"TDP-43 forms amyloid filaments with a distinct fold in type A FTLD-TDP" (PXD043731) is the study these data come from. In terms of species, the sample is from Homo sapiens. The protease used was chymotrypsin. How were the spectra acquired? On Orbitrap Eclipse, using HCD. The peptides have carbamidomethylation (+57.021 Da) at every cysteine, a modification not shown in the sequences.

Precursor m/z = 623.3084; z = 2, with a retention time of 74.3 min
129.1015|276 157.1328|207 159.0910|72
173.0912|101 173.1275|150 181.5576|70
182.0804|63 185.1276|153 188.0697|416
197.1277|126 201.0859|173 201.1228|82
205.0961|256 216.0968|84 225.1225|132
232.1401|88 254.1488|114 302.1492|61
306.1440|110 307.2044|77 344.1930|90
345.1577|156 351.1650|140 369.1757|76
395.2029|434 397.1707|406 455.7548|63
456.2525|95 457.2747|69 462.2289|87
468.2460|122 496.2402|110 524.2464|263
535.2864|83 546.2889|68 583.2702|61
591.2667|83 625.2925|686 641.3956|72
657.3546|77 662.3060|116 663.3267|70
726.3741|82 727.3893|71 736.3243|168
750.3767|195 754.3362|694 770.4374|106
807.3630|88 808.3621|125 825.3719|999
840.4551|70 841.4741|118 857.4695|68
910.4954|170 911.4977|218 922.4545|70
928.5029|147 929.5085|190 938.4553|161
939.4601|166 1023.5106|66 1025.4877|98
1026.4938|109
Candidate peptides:
* [-17.0265]-QLGDVSQKTTW, probability 0.99
Mods: cyclisation to pyroglutamate on the N-terminus
Share of listed intensity explained: 20%
Bond coverage: 7 of 10
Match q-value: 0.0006
From protein: Single-stranded DNA-binding protein, mitochondrial (SSBP1, Q04837)
Residues: 74-84
Protein's organism: Homo sapiens
Observed mass: 1244.602 Da
Stretches of unproven order: Q1-L2, G3-D4, K8-T9
What each peak is: 205.0961 y1 +W | 306.1440 y2 +T | 535.2864 y4 +KT | 750.3767 y6 +SQ | 225.1225 b2 +[-17.0265]-QL | 397.1707 b4 +GD | 496.2402 b5 +V | 583.2702 b6 +S | 922.4545 b9-H2O | 462.2289 b9-NH3^2+ | 1023.5106 b10-H2O | 197.1277 a2 | 254.1488 a3 | 369.1757 a4 | 468.2460 a5 | 159.0910 immonium W
Likely also present: ALKQSLEASLAETEGRY [z=3] - 182.0804 y1 | 185.1276 b2 | 395.2029 y3 | 524.2464 y4 | 625.2925 y5 | 641.3956 b6 | 754.3362 y6 | 770.4374 b7 | 825.3719 y7 | 841.4741 b8 | 928.5029 b9 | 938.4553 y8 | 1025.4877 y9